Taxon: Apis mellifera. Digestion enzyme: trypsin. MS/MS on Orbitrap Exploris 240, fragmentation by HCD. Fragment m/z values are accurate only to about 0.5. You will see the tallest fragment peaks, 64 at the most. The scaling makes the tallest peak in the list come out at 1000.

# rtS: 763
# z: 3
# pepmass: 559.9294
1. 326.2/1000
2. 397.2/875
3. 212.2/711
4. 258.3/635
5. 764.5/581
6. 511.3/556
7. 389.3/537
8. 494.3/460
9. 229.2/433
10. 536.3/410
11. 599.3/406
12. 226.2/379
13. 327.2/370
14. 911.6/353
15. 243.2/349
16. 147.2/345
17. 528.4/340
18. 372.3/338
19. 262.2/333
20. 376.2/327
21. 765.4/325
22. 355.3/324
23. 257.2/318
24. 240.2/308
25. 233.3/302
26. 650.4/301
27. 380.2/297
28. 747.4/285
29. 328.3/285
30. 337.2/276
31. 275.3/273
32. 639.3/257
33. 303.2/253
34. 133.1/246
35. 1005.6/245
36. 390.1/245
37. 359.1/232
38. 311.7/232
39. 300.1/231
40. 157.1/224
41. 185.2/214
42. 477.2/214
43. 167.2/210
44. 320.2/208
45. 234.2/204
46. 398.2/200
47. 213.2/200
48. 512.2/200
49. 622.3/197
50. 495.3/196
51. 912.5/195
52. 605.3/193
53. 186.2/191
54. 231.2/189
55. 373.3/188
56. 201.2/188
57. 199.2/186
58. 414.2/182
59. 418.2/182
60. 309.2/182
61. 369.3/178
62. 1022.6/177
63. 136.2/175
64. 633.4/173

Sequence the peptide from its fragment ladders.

The precursor sits at m/z 559.9294 with charge 3+, so the neutral mass is 1676.766 Da.

y series, reading in from the C-terminus, initial value water plus a proton (19.018):
y1 147.2: +128.2 = K/Q
y2 275.3: +128.1 = K/Q
y3 389.3: +114.0 = N
y4 536.3: +147.0 = F
y5 650.4: +114.1 = N
y6 764.5: +114.1 = N
y7 911.6: +147.1 = F
The gap from the last y ion to the whole peptide (MH+) is 766.2, which corresponds to a gap of unknown composition

b ions read from the N-terminal end; the starting point is a proton (1.007):
b2 212.2: +211.2 = a gap that fits N + P (order open)
b3 326.2: +114.0 = N
b4 397.2: +71.0 = A
b5 511.3: +114.1 = N
b6 639.3: +128.0 = K/Q

b 639.3 plus y 911.6 differs from the neutral mass plus two protons by 127.9 = K/Q

The steps fix (211.2 Da)NAN(K/Q)(K/Q)FNNFN(K/Q)(K/Q), where a mass stands for residues that they leave open.

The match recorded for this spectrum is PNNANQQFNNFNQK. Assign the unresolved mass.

211.2 Da is PN, whose residues add up to 211.096.
Its calculated mass is 1676.766 Da, and the precursor gives 1676.766.

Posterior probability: 99%
Labelled peaks: 147.2 = y1, 275.3 = y2, 389.3 = y3, 536.3 = y4, 650.4 = y5, 764.5 = y6, 911.6 = y7, 212.2 = b2, 326.2 = b3, 397.2 = b4, 511.3 = b5, 639.3 = b6, 257.2 = y2-18, 633.4 = y5-17, 747.4 = y6-17, 309.2 = b3-17, 380.2 = b4-17, 494.3 = b5-17, 622.3 = b6-17, 369.3 = a4, 398.2 = b4+i, 495.3 = b5-17+i, 512.2 = b5+i, 765.4 = y6+i, 912.5 = y7+i